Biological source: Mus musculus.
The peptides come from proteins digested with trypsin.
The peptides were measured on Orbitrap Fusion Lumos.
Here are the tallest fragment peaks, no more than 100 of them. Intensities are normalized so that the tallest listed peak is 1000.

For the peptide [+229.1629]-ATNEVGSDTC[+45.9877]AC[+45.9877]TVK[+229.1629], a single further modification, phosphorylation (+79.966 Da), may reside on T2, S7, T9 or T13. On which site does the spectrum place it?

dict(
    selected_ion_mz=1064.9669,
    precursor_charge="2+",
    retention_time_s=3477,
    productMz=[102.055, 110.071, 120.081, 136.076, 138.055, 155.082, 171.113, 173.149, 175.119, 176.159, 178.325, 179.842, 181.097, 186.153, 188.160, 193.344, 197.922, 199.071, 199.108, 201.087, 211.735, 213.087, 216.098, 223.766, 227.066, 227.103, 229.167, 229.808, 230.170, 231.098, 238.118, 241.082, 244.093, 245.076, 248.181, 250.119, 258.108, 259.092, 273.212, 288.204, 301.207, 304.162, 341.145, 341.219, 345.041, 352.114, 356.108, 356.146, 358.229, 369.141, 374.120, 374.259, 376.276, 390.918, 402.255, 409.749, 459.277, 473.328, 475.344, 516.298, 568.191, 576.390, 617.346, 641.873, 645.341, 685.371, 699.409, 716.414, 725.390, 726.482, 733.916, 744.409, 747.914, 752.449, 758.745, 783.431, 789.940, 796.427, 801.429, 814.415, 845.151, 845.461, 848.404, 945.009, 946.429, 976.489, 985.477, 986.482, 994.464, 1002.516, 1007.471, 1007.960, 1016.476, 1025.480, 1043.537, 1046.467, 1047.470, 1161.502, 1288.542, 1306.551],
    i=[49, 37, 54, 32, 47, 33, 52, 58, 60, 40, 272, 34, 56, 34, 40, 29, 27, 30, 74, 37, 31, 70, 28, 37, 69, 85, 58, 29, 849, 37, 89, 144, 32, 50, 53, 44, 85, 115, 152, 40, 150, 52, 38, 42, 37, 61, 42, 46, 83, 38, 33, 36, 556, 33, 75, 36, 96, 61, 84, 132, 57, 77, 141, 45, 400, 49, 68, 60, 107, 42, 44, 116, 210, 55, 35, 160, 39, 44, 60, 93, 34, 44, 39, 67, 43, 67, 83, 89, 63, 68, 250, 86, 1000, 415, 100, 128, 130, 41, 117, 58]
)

The modification resides on S7; written in full, [+229.1629]-ATNEVGS[+79.9663]DTC[+45.9877]AC[+45.9877]TVK[+229.1629]. Modification at S7 explains y7 at 1046.467 and y8 at 1161.502; modification at T9 does not. Localization to S7 is in line with b3 at 516.298, b4 at 645.341 and b5 at 744.409; localization to T2 is not. S7 fits y3 at 576.390, y4 at 725.390 and y7 at 1046.467; the alternative, T13, fails to.

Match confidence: 0.99
Peak identities:
ion	m/z
imm. E	102.055
cleaved tag	230.170
a1	273.212
b1	301.207
a2	374.259
y1	376.276
b2	402.255
y2	475.344
b3	516.298
y3	576.390
a4	617.346
b4	645.341
a5	716.414
y4	725.390
b5	744.409
y5	796.427
b6	801.429
b8-H3PO4	985.477
b8-H3PO4 isotope	986.482
y7	1046.467
y7 isotope	1047.470
y8	1161.502
b11-H3PO4	1306.551